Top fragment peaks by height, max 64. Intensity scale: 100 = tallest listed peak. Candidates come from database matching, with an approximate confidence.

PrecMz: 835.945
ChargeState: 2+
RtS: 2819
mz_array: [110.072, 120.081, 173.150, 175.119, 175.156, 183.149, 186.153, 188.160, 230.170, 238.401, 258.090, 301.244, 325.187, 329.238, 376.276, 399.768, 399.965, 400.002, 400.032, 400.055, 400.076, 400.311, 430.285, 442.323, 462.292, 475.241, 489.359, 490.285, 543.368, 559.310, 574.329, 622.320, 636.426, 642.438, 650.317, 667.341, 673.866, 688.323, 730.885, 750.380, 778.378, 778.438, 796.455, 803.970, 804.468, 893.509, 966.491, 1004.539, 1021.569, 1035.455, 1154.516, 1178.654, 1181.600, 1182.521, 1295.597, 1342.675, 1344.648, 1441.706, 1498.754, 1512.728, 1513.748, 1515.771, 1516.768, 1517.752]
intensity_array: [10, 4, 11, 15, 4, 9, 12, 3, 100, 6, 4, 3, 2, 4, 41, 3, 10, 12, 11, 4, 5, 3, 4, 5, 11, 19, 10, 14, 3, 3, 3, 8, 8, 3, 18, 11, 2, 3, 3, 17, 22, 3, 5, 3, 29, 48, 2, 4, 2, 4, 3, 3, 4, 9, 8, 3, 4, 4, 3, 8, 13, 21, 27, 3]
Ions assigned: y1 = 376.276, y2 = 489.359, y3 = 636.426, y4 = 796.455, y5 = 893.509, y6 = 1021.569, y7 = 1181.600, y8 = 1344.648, b2 = 490.285, b3 = 650.317, b4 = 778.378, b6 = 1035.455, b7 = 1182.521, b8 = 1295.597, y6-NH3 = 1004.539, a2 = 462.292, a3 = 622.320, a4 = 750.380, Imm-F = 120.081, tag ion = 230.170
Candidate peptides:
- (tmt)-PYC(cam)QPC(cam)FLK(tmt) [high]
Elemental formula: C71[13C]8H121N15[15N]2O18S2
Theoretical neutral mass: 1669.8726 Da
Share of listed intensity explained: 52%
Taxon: Rattus norvegicus
Observed mass: 1669.875 Da
Order not fixed by the main ion series: none

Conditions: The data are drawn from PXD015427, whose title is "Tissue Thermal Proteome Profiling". The sample analysed here came from Rattus norvegicus. Proteins were cut into peptides with trypsin. Measured on Q Exactive (HCD).